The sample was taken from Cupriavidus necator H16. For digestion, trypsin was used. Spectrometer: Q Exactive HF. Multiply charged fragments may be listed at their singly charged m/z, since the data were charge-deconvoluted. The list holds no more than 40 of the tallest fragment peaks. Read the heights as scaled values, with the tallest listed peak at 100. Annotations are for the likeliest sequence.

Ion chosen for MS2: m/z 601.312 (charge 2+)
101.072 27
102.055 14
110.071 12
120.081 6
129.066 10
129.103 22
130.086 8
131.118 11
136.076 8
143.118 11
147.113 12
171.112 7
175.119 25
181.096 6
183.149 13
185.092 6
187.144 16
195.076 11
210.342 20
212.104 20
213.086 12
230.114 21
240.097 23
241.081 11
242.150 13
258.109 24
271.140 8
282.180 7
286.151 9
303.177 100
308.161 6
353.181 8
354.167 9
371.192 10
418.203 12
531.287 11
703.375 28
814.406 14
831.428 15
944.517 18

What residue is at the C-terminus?
R = arginine.

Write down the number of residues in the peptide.
Length: 10 residues.

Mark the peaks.
175.119: y1+ +R, 303.177: y2+ +Q, 418.203: y3+ +D, 531.287: y4+ +L, 703.375: y6+ +TA, 831.428: y7+ +Q, 944.517: y8+ +L, 258.109: b2+ +QE, 371.192: b3+ +L, 286.151: y2-NH3+, 814.406: y7-NH3+, 240.097: b2-H2O+, 241.081: b2-NH3+, 353.181: b3-H2O+, 354.167: b3-NH3+, 101.072: a1+, 230.114: a2+, 242.150: internal LQ, 102.055: immonium E

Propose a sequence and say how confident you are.
QELQTALDQR - 0.99